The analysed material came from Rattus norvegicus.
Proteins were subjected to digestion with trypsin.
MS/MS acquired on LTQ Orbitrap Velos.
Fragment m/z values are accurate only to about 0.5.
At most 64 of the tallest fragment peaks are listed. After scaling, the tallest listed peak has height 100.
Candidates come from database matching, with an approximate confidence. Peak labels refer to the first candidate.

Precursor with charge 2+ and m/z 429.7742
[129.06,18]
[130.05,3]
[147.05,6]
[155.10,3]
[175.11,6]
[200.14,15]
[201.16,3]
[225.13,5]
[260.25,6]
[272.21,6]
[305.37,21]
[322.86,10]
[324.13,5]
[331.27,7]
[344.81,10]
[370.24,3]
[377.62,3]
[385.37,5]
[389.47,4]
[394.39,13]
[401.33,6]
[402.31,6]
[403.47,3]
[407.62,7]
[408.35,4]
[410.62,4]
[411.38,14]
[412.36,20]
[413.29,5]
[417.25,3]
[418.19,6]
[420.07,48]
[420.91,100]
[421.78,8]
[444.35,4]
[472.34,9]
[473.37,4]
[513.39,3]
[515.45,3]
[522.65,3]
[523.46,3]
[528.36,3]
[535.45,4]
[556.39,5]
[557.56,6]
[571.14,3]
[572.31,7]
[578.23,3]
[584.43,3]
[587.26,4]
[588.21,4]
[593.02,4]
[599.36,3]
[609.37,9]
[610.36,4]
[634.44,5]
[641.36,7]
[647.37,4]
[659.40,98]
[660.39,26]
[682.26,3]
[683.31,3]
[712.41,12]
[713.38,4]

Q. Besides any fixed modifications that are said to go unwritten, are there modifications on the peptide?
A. No, nothing to report.

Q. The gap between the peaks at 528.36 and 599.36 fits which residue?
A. Difference 71.00, in line with alanine (A) (residue mass 71.04).

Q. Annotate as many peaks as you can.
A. 147.05 -> y1, 260.25 -> y2, 331.27 -> y3, 444.35 -> y4, 572.31 -> y5, 659.40 -> y6, 394.39 -> y7^2, 200.14 -> b2, 528.36 -> b5, 599.36 -> b6, 712.41 -> b7, 129.06 -> y1-18, 641.36 -> y6-18, 420.91 -> precursor-18^2, 660.39 -> y6 iso1, 713.38 -> b7 iso1

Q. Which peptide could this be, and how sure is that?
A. AKSQIALK, 0.90

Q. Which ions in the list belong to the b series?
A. b2, b5, b6 and b7.

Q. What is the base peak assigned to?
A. The signal at m/z 420.91 is annotated precursor-18^2: the whole peptide after loss of water.

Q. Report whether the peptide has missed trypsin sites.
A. Count: 1. Location: after K2.

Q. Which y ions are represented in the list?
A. y1, y2, y3, y4, y5, y6 and y7.